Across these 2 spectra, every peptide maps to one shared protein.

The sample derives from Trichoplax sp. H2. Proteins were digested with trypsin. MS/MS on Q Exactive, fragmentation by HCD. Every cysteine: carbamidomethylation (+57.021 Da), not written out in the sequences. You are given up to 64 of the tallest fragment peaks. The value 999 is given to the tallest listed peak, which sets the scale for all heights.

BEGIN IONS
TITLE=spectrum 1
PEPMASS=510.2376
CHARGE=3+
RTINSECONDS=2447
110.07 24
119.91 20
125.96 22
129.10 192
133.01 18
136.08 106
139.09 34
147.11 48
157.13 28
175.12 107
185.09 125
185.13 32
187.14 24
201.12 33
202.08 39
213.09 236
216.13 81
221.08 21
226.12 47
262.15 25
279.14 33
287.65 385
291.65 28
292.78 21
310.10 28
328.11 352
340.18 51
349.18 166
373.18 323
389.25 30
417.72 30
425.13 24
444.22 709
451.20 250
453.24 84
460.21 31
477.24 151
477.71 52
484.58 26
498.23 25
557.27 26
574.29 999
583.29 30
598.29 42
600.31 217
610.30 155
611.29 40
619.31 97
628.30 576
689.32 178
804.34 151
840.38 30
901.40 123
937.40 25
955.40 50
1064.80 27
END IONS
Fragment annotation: 175.12 = y1 +R; 262.15 = y2 +S; 349.18 = y3 +S; 477.24 = y4 +Q; 574.29 = y5 +P; 287.65 = y5²⁺; 689.32 = y6 +D; 804.34 = y7 +D; 901.40 = y8 +P; 451.20 = y8²⁺; 373.18 = b3 +RTD; 444.22 = b4 +A; 628.30 = b6 +PS; 840.38 = b8 +PD; 955.40 = b9 +D; 460.21 = y4-NH3; 557.27 = y5-NH3; 279.14 = y5-NH3²⁺; 610.30 = b6-H2O; 937.40 = b9-H2O; 600.31 = a6; 185.09 = internal PS; 213.09 = internal PD; 226.12 = internal PQ; 328.11 = internal PDD
Candidate: RTDAPSPDDPQSSR, high, 99%

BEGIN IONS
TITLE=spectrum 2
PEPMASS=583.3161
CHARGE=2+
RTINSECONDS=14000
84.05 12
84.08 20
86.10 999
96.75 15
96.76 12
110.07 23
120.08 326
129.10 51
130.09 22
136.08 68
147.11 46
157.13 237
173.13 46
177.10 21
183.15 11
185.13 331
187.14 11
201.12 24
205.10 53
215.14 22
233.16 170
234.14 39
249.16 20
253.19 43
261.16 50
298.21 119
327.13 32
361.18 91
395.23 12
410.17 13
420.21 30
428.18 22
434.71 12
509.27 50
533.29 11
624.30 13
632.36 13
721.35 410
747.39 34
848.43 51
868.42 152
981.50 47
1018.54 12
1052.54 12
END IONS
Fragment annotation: 147.11 = y1 +K; 395.23 = y3 +TF; 509.27 = y4 +N; 624.30 = y5 +D; 721.35 = y6 +P; 361.18 = y6²⁺; 868.42 = y7 +F; 434.71 = y7²⁺; 981.50 = y8 +I; 1052.54 = y9 +A; 185.13 = b2 +LA; 298.21 = b3 +I; 129.10 = y1-H2O; 130.09 = y1-NH3; 157.13 = a2; 233.16 = internal IF-CO; 261.16 = internal IF; 327.13 = internal PDN; 428.18 = internal PDNT; 84.08 = Imm-K-NH3; 86.10 = Imm-L/I; 120.08 = Imm-F
Candidate: LAIFPDNTFK, high, 99%

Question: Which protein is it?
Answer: Calnexin (TRIADDRAFT_50321, B3RYH9, Trichoplax adhaerens).

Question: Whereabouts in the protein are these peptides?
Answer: LAIFPDNTFK (163-172), RTDAPSPDDPQSSR (420-433).

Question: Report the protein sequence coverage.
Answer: 24 of 453 amino acid residues (5%).